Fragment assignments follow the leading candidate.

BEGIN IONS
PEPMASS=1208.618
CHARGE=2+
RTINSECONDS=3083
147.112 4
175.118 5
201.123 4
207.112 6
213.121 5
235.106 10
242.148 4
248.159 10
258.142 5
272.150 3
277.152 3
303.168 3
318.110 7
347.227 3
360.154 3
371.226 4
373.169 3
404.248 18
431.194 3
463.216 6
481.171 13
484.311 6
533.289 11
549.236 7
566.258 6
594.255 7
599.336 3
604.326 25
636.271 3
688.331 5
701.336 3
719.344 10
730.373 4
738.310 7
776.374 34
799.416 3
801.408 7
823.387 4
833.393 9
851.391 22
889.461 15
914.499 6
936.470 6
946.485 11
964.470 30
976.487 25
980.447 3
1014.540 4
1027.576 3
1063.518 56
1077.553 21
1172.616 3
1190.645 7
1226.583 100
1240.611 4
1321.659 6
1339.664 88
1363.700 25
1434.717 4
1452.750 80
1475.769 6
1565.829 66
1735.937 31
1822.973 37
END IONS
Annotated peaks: y1 +K 147.112, y2 +T 248.159, y3 +V 347.227, y4 +G 404.248, y5 +E 533.289, y6 +A 604.326, y8 +GD 776.374, y9 +L 889.461, y10 +S 976.487, y11 +S 1063.518, y12 +Y 1226.583, y13 +L 1339.664, y14 +L 1452.750, y15 +L 1565.829, y17 +GL 1735.937, y18 +S 1822.973, b2 +YA 235.106, b4 +MD 481.171, b5 +L 594.255, b7 +SG 738.310, b8 +L 851.391, b9 +L 964.470, b10 +L 1077.553, b11 +L 1190.645, y7-H2O 701.336, y13-H2O 1321.659, a2 207.112, a5 566.258, LS internal 201.123, LSG internal 258.142, LY internal 277.152, AMD internal 318.110, MDL internal 360.154, LSGL internal 371.226, DLSG internal 373.169, AMDL internal 431.194
Likeliest peptide: YAMDLSGLLLLYSSLGDAEGVTK
Estimated probability: 99%
Could also be: none found
Elemental formula: C108H174N24O36S | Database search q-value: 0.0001 | Measured neutral mass: 2415.221 Da

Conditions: Species of origin: Arabidopsis thaliana. Recorded for this sample: strain: PSB-D; material: cell suspension culture. Digested with trypsin. The measurements were made on Q Exactive.